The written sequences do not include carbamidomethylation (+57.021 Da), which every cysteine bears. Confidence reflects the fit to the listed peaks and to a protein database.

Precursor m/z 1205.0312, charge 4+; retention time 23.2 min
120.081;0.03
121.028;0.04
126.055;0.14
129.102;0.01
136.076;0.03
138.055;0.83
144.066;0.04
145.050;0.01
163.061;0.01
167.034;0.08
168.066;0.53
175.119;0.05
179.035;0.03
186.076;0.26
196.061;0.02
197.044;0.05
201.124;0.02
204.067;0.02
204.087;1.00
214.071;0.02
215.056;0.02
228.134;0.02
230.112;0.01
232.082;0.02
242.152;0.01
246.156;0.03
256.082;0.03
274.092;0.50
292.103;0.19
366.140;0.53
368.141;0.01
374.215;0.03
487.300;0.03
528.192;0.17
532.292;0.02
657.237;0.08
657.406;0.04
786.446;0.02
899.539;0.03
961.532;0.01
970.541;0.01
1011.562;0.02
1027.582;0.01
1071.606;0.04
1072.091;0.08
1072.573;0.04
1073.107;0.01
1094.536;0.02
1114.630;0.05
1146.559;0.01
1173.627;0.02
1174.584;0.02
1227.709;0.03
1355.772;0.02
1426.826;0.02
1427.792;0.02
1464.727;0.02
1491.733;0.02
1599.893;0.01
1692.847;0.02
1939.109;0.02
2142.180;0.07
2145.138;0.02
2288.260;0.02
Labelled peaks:
- y1 +R, 175.119
- y2 +A, 246.156
- y3 +Q, 374.215
- y4 +L, 487.300
- y6 +GL, 657.406
- y7 +E, 786.446
- y8 +L, 899.539
- y9 +Q, 1027.582
- y10 +S, 1114.630
- y11 +L, 1227.709
- y12 +Q, 1355.772
- b2 +LN, 228.134
- oxonium HexNAc fragment, 138.055
- oxonium HexNAc fragment, 144.066
- oxonium HexNAc-2H2O, 168.066
- oxonium HexNAc-H2O, 186.076
- oxonium HexNAc, 204.087
- oxonium NeuAc-H2O, 274.092
- oxonium NeuAc, 292.103
- oxonium HexHexNAc, 366.140
- oxonium Hex2HexNAc, 528.192
- oxonium HexHexNAcNeuAc, 657.237
- Y1++, 1071.606
- Y0, 1939.109
- Y1, 2142.180
- Y1+Fuc, 2288.260
- internal-LS, 201.124
- internal-QL, 242.152
Shortlist:
  LN(+2878.02)LTAAQLSQLEGLLQAR [90%]
Molecular formula: C194H326N32O107
Theoretical neutral mass: 4816.1052 Da
Matched intensity: 83%
Measured neutral mass: 4816.096 Da
Order taken from the database: L1-N2, L3-A6, G13-L14

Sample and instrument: Proteins were cut into peptides with trypsin. Fragmentation by HCD.